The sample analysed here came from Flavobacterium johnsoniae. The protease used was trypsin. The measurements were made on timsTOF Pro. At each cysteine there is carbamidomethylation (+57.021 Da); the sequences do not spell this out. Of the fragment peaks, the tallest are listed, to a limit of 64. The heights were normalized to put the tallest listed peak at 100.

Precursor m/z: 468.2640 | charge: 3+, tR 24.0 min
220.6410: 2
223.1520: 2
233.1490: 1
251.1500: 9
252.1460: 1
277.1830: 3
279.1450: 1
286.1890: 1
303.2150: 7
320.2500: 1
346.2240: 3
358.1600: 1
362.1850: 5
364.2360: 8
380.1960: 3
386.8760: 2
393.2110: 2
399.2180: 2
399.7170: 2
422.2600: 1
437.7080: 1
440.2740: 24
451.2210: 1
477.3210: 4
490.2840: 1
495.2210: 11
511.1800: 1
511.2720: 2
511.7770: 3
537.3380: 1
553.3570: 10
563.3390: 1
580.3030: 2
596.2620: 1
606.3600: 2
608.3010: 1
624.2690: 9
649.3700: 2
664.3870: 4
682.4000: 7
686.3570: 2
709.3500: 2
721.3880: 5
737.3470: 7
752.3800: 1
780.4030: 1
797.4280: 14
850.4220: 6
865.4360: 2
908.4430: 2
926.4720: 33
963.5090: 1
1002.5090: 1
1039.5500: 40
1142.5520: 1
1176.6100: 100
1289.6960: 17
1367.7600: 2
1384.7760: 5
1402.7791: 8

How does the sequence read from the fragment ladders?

At charge 3+, a precursor m/z of 468.2640 gives a neutral mass of 1401.770 Da.

y series, reading in from the C-terminus, initial value water plus a proton (19.018):
y2 303.2150: +284.1972 = a gap consistent with K + R
y3 440.2740: +137.0590 = H
y4 553.3570: +113.0830 = L/I
y5 682.4000: +129.0430 = E
y6 797.4280: +115.0280 = D
y7 926.4720: +129.0440 = E
y8 1039.5500: +113.0780 = L/I
y9 1176.6100: +137.0600 = H
y10 1289.6960: +113.0860 = L/I
Gap from the last y ion to MH+: 113.08 = L/I

In the b series, reading runs from the N-terminus and begins at a proton (1.007):
b ion 364.2360: +363.2287 = unidentified residues
b ion 477.3210: +113.0850 = L/I
b ion 606.3600: +129.0390 = E
b ion 721.3880: +115.0280 = D
b ion 850.4220: +129.0340 = E
b ion 963.5090: +113.0870 = L/I
Beyond the last b ion, up to the whole peptide (MH+, less water): 421.26 = unidentified residues

The steps fix LLHLEDELH[gap 284.1972], where a mass stands for residues that they leave open. Leu and Ile weigh the same, so both are written L.

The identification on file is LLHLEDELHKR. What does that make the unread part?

284.1972 Da is KR, whose residues add up to 284.196.
Total: 1401.773 Da calculated, 1401.770 Da from the precursor.

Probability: 0.99
Marked peaks:
220.6410: y3^2
251.1500: LH internal
277.1830: y4^2
286.1890: y2-17
303.2150: y2
346.2240: b3-18
358.1600: LED internal
362.1850: HLE-18 internal
364.2360: b3
380.1960: HLE internal
399.2180: y6^2
422.2600: y3-18
440.2740: y3
477.3210: b4
495.2210: HLED internal
511.2720: y8-18^2
553.3570: y4
580.3030: y9-17^2
606.3600: b5
664.3870: y5-18
682.4000: y5
721.3880: b6
780.4030: y6-17
797.4280: y6
850.4220: b7
926.4720: y7
963.5090: b8
1039.5500: y8
1176.6100: y9
1289.6960: y10
1402.7791: prec